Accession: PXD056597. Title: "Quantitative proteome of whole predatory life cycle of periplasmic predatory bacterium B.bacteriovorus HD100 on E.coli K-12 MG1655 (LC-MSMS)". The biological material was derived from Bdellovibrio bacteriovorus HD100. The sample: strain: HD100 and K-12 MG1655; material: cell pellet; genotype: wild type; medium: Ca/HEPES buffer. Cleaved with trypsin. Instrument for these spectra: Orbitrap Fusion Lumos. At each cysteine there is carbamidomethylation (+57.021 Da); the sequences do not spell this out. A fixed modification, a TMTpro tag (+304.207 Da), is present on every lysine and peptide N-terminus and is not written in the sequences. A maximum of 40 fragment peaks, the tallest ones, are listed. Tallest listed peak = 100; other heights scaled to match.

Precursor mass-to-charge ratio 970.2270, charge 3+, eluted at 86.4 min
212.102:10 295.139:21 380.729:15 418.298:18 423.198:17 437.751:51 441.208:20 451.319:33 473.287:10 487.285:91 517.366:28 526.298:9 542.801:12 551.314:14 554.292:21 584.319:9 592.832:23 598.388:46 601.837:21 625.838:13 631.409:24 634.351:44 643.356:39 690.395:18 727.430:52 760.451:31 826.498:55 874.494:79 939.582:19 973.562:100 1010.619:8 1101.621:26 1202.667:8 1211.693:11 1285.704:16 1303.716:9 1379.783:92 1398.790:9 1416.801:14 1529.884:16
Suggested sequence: LVNENVQTTLIPAGGSAIVEFK
Assignment confidence: firm
Close rivals: -
Formula: C119[13C]14H220N28[15N]4O39 | Precursor mass error: +0.9 ppm | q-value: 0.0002 | Organism: Bdellovibrio bacteriovorus | Measured neutral mass: 2907.659 Da | Order not fixed by the main ion series: P12-A13, G14-S16
Peak assignments:
- 451.319: y1
- 598.388: y2
- 727.430: y3
- 826.498: y4
- 939.582: y5
- 1010.619: y6
- 1211.693: y9
- 1379.783: y11
- 690.395: y11^2
- 418.298: b1
- 517.366: b2
- 631.409: b3
- 760.451: b4
- 874.494: b5
- 973.562: b6
- 1101.621: b7
- 1202.667: b8
- 1303.716: b9
- 1416.801: b10
- 1529.884: b11
- 1285.704: b9-18
- 1398.790: b10-18
- 441.208: int(PAGGSA)